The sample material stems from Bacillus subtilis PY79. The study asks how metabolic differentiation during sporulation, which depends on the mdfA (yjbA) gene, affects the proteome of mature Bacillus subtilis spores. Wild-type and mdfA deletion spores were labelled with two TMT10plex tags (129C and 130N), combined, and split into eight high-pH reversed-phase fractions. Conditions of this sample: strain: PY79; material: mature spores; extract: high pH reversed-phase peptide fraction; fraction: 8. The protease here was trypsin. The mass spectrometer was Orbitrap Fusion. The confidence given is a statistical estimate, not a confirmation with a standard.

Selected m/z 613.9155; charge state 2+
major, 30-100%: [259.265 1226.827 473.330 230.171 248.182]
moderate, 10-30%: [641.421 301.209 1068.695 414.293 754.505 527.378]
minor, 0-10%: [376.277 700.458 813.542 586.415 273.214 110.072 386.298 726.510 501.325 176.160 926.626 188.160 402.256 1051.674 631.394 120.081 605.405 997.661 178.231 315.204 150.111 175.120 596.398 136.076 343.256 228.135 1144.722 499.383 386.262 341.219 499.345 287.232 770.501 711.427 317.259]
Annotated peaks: 230.17 (whole tag), 273.21 (a1), 301.21 (b1), 341.22 (internal-ILN), 376.28 (y1), 386.30 (a2), 414.29 (b2), 473.33 (y2), 499.38 (a3), 527.38 (b3), 586.42 (y3), 605.41 (p-NH3++), 641.42 (b4), 700.46 (y4), 726.51 (a5), 754.51 (b5), 813.54 (y5), 926.63 (y6), 1226.83 (p)
Hits:
#1 (+229.16)-AILNLPK(+229.16) (confident, 99%)
PTMs: a TMT 6/10/11-plex tag on the N-terminus and a TMT 6/10/11-plex tag on K7
Molecular formula: C52[13C]8H105N11[15N]2O13
Calculated monoisotopic mass: 1225.8164 Da
Cleavages seen: 6 of 6
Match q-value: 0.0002
Source protein: Fructose-1,6-bisphosphatase class 3 (fbp, Q45597)
Species: Bacillus subtilis